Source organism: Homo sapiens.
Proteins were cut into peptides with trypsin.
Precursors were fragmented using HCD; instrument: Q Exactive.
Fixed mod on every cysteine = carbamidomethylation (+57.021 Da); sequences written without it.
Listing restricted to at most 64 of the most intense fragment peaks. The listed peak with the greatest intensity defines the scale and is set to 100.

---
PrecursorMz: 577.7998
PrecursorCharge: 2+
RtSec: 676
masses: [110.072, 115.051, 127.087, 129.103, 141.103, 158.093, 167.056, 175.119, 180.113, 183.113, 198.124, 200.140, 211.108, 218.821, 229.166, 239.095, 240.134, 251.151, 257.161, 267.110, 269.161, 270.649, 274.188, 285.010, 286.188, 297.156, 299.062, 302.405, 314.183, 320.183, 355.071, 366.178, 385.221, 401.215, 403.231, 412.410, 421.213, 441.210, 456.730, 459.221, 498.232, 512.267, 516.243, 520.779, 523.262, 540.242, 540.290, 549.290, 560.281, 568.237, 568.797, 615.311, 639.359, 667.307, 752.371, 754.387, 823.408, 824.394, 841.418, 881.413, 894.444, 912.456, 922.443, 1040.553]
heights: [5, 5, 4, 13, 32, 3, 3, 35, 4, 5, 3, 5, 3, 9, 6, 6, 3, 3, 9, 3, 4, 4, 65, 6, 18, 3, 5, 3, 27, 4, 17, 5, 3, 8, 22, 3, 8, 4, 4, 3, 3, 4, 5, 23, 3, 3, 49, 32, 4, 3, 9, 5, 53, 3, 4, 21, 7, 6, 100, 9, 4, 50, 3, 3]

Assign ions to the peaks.
- y1 +R, 175.119
- y2 +V, 274.188
- y3 +E, 403.231
- y4 +H, 540.290
- y4^2, 270.649
- y5 +V, 639.359
- y5^2, 320.183
- y6 +D, 754.387
- y7 +S, 841.418
- y7^2, 421.213
- y8 +A, 912.456
- y8^2, 456.730
- b2 +K[+114.0429]A, 314.183
- b3 +S, 401.215
- b4 +D, 516.243
- b5 +V, 615.311
- b6 +H, 752.371
- b7 +E, 881.413
- b7^2, 441.210
- y1-NH3, 158.093
- y2-NH3, 257.161
- y3-H2O, 385.221
- y4-NH3, 523.262
- y7-H2O, 823.408
- y7-NH3, 824.394
- y8-H2O, 894.444
- b2-NH3, 297.156
- b4-H2O, 498.232
- a2, 286.188
- precursor-H2O^2, 568.797
- int(HE), 267.110
- int(VHE), 366.178
- immonium H, 110.072

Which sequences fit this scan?
1. K[+114.0429]ASDVHEVR (99%)

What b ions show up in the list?
b2, b3, b4, b5, b6 and b7.